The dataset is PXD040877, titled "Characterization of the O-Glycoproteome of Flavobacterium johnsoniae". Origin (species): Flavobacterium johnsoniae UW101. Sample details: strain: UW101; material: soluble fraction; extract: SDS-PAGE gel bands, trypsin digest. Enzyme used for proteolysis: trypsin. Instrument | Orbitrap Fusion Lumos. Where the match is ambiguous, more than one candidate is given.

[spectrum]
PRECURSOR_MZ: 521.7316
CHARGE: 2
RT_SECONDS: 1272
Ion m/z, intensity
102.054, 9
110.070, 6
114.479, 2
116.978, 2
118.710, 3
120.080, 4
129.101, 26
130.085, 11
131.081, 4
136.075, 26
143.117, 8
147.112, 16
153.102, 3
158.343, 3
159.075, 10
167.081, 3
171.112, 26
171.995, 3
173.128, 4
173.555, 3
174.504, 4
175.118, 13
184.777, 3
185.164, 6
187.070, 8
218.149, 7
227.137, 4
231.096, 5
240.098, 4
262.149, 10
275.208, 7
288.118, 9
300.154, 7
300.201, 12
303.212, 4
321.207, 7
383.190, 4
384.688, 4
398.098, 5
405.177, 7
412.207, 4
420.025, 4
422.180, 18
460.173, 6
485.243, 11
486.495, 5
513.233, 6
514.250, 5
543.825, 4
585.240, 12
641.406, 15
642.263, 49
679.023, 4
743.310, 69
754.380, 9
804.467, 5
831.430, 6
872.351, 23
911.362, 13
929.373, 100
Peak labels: Imm-E (102.054), TG-CO internal (131.081), Imm-Y (136.075), a2 (143.117), b2-H2O (153.102), TG internal (159.075), b2 (171.112), y1 (175.118), GE internal (187.070), ET internal (231.096), y2 (262.149), GET internal (288.118), b3 (300.154), b4-H2O (383.190), y3 (422.180), y4 (585.240), y5 (642.263), y6 (743.310), y7 (872.351), y8-H2O (911.362), y8 (929.373)
First choice: IGETGYC[Carbamidomethyl]SR, 0.99
Chemical formula: C42H67N13O16S
Calculated monoisotopic mass: 1041.4549 Da
Error: -6.0 ppm
Cleavages seen: 8 of 8
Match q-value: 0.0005
Termini: one end was not made by the enzyme
Order taken from the database: none